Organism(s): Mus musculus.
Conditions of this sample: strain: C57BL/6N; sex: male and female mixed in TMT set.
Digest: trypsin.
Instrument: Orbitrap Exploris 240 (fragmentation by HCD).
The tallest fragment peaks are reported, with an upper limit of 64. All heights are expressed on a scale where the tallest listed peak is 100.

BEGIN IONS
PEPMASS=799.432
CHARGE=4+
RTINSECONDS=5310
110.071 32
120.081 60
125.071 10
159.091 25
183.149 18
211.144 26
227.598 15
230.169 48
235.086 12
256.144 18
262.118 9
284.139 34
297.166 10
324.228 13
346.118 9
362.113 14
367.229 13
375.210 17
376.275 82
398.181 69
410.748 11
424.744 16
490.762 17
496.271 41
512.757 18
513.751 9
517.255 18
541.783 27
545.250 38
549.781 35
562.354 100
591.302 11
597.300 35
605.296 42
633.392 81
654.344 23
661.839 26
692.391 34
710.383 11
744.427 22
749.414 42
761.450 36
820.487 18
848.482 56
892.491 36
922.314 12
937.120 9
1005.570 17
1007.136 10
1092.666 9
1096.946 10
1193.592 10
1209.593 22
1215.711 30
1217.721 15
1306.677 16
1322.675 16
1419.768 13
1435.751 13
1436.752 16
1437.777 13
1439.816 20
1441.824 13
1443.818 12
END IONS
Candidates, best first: {"(tmt)-HEPVGVC(cam)GQIIPW(ox)NFPLLMQAWK(tmt)": "favoured", "(tmt)-HEPVGVC(cam)GQIIP(ox)WNFPLLMQAWK(tmt)": "outside chance"}
The fragments leave the site open.
Organism: Mus musculus; Neutral mass: 3193.699 Da
Fragment ions (best match): y2 = 562.354 | y1 = 376.275 | y3 = 633.392 | immonium F = 120.081 | b6 = 848.482 | intact tag = 230.169 | b5 = 749.414 | b2 = 496.271 | y4 = 761.450 | y5 = 892.491 | b9^2 = 597.300 | b4 = 692.391 | immonium H = 110.071 | y8 = 1215.711 | IP internal = 211.144 | immonium W = 159.091 | y4-NH3 = 744.427 | a6 = 820.487 | IP-CO internal = 183.149 | b5^2 = 375.210 | y6 = 1005.570 | b6^2 = 424.744 | b10 = 1306.677 | IIP internal = 324.228 | b1 = 367.229 | b11 = 1419.768 | b11^2 = 710.383 | b9 = 1193.592 | b3^2 = 297.166 | C(cam)GQ internal = 346.118 | NF internal = 262.118